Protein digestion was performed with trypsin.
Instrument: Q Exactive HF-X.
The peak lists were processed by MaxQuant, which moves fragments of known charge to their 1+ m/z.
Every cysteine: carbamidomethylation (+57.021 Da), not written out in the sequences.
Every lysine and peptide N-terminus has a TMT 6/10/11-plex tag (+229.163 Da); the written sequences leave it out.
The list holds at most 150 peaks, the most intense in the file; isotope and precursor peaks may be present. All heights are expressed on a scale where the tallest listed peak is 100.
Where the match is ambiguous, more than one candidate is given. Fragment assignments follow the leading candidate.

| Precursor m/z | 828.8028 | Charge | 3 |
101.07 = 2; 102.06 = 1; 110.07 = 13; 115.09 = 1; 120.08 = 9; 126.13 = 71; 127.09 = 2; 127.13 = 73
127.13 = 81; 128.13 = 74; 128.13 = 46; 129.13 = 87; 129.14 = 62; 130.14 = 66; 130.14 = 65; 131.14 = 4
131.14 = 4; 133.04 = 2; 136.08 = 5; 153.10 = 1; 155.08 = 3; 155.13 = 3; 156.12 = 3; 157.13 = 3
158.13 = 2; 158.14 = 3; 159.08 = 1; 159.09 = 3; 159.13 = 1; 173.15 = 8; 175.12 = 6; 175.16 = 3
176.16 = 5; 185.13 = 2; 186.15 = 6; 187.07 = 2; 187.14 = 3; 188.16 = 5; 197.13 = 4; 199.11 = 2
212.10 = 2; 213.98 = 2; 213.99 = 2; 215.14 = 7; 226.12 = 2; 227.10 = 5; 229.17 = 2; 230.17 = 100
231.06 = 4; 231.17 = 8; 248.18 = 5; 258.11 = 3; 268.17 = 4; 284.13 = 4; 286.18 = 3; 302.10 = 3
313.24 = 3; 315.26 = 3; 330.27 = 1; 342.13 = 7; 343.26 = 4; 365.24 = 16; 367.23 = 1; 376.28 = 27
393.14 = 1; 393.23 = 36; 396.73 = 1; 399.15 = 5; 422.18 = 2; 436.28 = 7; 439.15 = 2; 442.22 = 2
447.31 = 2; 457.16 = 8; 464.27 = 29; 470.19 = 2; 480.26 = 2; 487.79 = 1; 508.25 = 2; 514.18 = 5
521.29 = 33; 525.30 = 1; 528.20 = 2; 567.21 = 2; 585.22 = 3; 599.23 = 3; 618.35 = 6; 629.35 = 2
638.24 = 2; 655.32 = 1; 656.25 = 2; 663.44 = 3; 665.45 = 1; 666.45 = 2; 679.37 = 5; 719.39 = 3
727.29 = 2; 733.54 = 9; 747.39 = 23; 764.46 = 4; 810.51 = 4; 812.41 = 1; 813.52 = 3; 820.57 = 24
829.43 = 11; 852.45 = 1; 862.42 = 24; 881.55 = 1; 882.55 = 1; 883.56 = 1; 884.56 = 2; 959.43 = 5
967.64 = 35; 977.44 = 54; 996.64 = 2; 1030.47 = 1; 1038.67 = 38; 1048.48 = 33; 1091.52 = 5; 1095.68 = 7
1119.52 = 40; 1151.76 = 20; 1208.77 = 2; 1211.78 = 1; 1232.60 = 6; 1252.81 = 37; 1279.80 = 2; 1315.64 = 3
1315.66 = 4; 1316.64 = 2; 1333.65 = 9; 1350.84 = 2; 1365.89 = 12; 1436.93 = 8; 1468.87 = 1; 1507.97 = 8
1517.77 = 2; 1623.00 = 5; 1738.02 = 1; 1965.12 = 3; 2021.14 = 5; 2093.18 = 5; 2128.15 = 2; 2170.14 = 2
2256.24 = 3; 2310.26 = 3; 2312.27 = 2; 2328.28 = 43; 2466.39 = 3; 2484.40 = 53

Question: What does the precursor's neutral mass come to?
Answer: M = (m/z − 1.00728) × 3 = 2483.387 Da.

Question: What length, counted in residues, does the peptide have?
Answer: Residues: 17.

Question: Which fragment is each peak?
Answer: 102.06 -> imm. E, 120.08 -> imm. F, 126.13 -> tag reporter, 127.09 -> internal GP-CO, 127.13 -> tag reporter, 127.13 -> tag reporter, 128.13 -> tag reporter, 128.13 -> tag reporter, 129.13 -> tag reporter, 129.14 -> tag reporter, 130.14 -> tag reporter, 130.14 -> tag reporter, 131.14 -> tag reporter, 131.14 -> tag reporter, 136.08 -> imm. Y, 155.08 -> internal GP, 157.13 -> internal AI-CO, 159.08 -> internal DA-CO, 185.13 -> internal AI, 187.07 -> internal DA, 187.14 -> internal IT-CO, 197.13 -> internal IT-H2O, 199.11 -> internal PE-CO, 215.14 -> internal IT, 226.12 -> internal AGP, 227.10 -> internal PE, 230.17 -> whole tag, 231.06 -> internal DD, 231.17 -> whole tag 13C, 258.11 -> internal DAA, 268.17 -> internal AIT-H2O, 286.18 -> internal AIT, 302.10 -> internal DDA, 342.13 -> internal PED, 365.24 -> a1+, 376.28 -> y1+, 393.23 -> b1+, 399.15 -> internal GPED, 436.28 -> a2+, 457.16 -> internal PEDD, 464.27 -> b2+, 521.29 -> b3+, 528.20 -> internal PEDDA, 599.23 -> internal PEDDAA, 618.35 -> b4+, 719.39 -> a5+, 733.54 -> y2+, 747.39 -> b5+, 820.57 -> y3+, 862.42 -> b6+, 959.43 -> b7-H2O+, 967.64 -> y4+, 977.44 -> b7+, 1030.47 -> b8-H2O+, 1038.67 -> y5+, 1048.48 -> b8+, 1091.52 -> a9+, 1119.52 -> b9+, 1151.76 -> y6+, 1232.60 -> b10+, 1252.81 -> y7+, 1315.64 -> b11-H2O+, 1316.64 -> b11-H2O+ 13C, 1333.65 -> b11+, 1365.89 -> y8+, 1436.93 -> y9+, 1507.97 -> y10+, 1517.77 -> b13+, 1623.00 -> y11+, 1738.02 -> y12+, 2021.14 -> y15+, 2484.40 -> p+

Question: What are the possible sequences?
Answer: YAGPEDDAAITLAFSKK
P(correct): 99%

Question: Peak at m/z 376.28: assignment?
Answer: At m/z 376.28 the ion is y1+, which denotes the last residue (K), charge 1+.

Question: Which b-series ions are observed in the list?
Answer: b1, b2, b3, b4, b5, b6, b7, b8, b9, b10, b11 and b13.

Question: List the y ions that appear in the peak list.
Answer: y1, y2, y3, y4, y5, y6, y7, y8, y9, y10, y11, y12 and y15.

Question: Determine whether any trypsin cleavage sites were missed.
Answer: Cleavage was missed after K16, for a total of 1.